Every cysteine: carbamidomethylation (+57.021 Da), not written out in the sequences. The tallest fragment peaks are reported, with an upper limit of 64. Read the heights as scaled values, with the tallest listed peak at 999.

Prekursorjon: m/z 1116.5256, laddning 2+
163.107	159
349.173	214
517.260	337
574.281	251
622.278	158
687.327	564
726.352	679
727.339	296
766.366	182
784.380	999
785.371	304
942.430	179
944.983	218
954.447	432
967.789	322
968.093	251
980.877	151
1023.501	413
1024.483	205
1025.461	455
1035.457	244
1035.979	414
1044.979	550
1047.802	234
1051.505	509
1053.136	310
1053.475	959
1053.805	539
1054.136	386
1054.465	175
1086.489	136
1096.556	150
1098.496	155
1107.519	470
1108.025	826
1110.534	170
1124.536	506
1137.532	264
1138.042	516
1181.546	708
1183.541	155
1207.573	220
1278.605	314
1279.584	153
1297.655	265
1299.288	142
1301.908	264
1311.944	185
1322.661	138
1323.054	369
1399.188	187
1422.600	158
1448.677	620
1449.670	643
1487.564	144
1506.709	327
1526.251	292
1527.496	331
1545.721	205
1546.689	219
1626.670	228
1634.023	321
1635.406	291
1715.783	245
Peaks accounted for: -
Best match: not identified
Precursor neutral mass: 2231.037 Da

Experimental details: Enzyme: trypsin. For these measurements the instrument was LTQ Orbitrap Velos.